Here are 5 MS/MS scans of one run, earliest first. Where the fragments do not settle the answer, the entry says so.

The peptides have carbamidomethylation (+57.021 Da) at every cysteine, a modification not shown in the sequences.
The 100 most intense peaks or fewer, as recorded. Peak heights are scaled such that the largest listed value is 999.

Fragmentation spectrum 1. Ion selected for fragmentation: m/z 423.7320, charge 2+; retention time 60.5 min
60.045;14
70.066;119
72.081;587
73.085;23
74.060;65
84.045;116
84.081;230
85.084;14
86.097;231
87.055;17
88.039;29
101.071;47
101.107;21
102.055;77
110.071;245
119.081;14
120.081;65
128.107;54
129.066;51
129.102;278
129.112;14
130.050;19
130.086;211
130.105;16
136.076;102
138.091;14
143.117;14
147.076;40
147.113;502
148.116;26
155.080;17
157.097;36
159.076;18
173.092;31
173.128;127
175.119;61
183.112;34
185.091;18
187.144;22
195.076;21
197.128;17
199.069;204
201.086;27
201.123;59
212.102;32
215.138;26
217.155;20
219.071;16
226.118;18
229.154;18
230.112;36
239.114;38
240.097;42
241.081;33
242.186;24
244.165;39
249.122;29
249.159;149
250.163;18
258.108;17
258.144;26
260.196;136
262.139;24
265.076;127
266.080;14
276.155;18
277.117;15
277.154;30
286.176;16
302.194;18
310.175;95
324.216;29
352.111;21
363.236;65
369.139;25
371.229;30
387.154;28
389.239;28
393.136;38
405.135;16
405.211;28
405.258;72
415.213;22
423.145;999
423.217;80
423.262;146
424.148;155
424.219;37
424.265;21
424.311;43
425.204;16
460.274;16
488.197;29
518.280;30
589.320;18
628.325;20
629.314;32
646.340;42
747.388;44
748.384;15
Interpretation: VTQEEIK
Confidence: highly likely, 90%
Mods: none
Order taken from the database: none
Assigned peaks: {"72.081": "immonium V", "147.113": "y1+", "129.102": "y1-H2O+", "86.097": "immonium L/I", "84.081": "immonium K-NH3", "130.086": "y1-NH3+", "260.196": "y2+", "173.128": "a2+", "84.045": "immonium E-H2O", "102.055": "immonium E", "74.060": "immonium T", "201.123": "b2+", "101.071": "immonium Q", "747.388": "y6+", "646.340": "y5+", "183.112": "b2-H2O+", "629.314": "y5-NH3+", "371.229": "y3-H2O+", "518.280": "y4+", "488.197": "int(TQEE)", "387.154": "int(QEE)", "389.239": "y3+", "148.116": "y1+ iso1", "369.139": "int(QEE-H2O)", "242.186": "y2-H2O+", "73.085": "immonium V iso1", "101.107": "immonium K", "628.325": "y5-H2O+", "85.084": "immonium K-NH3 iso1"}

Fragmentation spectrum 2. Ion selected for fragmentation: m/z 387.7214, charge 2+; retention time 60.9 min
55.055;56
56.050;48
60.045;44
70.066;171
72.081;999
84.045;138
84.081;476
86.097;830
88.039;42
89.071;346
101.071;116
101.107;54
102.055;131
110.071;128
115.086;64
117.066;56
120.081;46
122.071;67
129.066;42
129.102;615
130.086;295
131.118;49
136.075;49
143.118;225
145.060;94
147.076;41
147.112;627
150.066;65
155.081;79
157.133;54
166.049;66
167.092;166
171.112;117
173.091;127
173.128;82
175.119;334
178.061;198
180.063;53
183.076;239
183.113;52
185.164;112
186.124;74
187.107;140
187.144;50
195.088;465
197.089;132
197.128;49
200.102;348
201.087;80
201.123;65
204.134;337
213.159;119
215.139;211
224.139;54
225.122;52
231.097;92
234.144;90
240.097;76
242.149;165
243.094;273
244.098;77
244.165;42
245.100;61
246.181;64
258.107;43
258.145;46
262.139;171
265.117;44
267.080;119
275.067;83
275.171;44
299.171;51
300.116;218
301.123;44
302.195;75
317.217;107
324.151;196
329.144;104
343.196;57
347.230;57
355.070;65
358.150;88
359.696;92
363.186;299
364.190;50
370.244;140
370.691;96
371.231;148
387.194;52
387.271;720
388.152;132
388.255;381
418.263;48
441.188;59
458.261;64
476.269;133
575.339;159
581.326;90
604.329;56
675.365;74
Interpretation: VAEQLSK
Confidence: about even, 55%
Also possible: AQVITDK - less likely, 20%
Assigned peaks, taking the likeliest candidate: {"72.081": "immonium V", "86.097": "immonium L/I", "147.112": "y1+", "129.102": "y1-H2O+", "84.081": "immonium K-NH3", "130.086": "y1-NH3+", "143.118": "a2+", "84.045": "immonium E-H2O", "102.055": "immonium E", "171.112": "b2+", "101.071": "immonium Q", "329.144": "int(AEQ)", "234.144": "y2+", "675.365": "y6+", "458.261": "y4-NH3+", "347.230": "y3+", "604.329": "y5+", "101.107": "immonium K", "60.045": "immonium S"}

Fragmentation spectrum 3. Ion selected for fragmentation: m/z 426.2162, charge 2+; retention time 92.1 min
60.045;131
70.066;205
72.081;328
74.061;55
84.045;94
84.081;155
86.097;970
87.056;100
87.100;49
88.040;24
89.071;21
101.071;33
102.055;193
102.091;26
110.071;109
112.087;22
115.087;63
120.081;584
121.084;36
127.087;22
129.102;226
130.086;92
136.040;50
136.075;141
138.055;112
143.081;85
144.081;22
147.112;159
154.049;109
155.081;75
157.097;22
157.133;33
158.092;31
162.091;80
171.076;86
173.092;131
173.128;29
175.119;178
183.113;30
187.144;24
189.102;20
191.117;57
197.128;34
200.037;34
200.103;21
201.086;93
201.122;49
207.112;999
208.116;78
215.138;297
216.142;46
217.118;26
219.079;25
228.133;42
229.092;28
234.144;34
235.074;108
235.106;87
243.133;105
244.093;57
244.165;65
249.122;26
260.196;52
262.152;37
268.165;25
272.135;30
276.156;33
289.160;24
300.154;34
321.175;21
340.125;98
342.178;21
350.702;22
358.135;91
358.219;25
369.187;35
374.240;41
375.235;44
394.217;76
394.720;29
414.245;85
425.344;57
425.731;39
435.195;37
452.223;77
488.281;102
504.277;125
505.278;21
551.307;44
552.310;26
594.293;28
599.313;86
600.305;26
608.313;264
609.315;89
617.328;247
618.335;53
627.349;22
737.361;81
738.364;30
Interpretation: SFENNLK
Confidence: more likely than not, 80%
Assigned peaks: {"207.112": "a2+", "86.097": "immonium L/I", "120.081": "immonium F", "617.328": "y5+", "129.102": "y1-H2O+", "102.055": "immonium E", "147.112": "y1+", "84.081": "immonium K-NH3", "60.045": "a1+", "488.281": "y4+", "87.056": "immonium N", "340.125": "int(ENN-H2O)", "84.045": "immonium E-H2O", "130.086": "y1-NH3+", "358.135": "int(ENN)", "235.106": "b2+", "599.313": "y5-H2O+", "208.116": "a2+ iso1", "618.335": "y5+ iso1", "260.196": "y2+", "87.100": "immonium L/I iso1", "374.240": "y3+", "121.084": "immonium F iso1", "300.154": "y5-H2O++", "600.305": "y5-NH3+", "342.178": "int(NNL)"}

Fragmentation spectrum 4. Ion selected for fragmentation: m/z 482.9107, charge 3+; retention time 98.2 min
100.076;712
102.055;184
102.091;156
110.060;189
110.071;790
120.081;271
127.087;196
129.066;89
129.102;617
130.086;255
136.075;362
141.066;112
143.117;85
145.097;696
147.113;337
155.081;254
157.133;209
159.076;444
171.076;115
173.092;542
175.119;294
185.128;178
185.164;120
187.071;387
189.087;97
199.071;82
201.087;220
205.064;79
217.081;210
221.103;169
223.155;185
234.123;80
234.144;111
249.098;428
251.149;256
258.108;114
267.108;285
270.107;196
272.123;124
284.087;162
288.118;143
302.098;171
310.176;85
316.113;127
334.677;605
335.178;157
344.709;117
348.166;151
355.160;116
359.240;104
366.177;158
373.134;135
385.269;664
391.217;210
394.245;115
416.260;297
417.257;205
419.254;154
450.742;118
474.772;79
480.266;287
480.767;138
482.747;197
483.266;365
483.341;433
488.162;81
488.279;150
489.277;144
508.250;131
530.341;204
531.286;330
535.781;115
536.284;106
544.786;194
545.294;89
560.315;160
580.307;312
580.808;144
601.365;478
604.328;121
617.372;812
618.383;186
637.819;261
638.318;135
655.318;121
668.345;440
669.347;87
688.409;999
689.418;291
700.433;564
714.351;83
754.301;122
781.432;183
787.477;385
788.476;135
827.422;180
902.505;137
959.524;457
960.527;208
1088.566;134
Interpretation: no reliable match

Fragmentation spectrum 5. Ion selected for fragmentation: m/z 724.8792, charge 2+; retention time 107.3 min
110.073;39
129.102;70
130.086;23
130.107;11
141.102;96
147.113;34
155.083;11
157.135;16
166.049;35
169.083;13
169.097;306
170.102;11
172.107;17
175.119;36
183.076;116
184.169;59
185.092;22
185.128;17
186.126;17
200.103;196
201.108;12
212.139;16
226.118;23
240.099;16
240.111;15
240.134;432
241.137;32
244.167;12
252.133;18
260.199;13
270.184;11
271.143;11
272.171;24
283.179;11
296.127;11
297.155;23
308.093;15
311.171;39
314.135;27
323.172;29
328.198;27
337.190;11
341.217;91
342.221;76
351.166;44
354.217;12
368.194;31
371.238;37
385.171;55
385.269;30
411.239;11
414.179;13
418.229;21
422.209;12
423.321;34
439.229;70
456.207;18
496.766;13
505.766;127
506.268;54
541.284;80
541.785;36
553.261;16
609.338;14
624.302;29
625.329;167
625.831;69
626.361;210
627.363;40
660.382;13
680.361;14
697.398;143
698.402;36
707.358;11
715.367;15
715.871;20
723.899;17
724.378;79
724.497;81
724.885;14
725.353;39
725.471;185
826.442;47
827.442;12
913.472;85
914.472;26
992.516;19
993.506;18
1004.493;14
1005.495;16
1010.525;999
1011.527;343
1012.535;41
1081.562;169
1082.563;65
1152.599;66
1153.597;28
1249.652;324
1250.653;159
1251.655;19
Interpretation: AGPNVPSPAVTKHSS
Confidence: more likely than not, 75%
Assigned peaks: {"1010.525": "y10+", "1011.527": "y10+ iso1", "505.766": "y10++", "913.472": "y9+", "439.229": "b5+", "506.268": "y10++ iso1", "826.442": "y8+", "1012.535": "y10+ iso2", "311.171": "int(PNV)", "110.073": "immonium H", "368.194": "int(GPNV)", "914.472": "y9+ iso1", "226.118": "b3+", "715.871": "parent-H2O++", "992.516": "y10-H2O+", "993.506": "y10-NH3+", "496.766": "y10-H2O++", "827.442": "y8+ iso1"}

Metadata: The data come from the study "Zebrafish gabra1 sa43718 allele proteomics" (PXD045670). Taxonomy: Danio rerio. The sample: material: whole brain homogenate. Proteins were cut into peptides with trypsin. The instrument used was Q Exactive.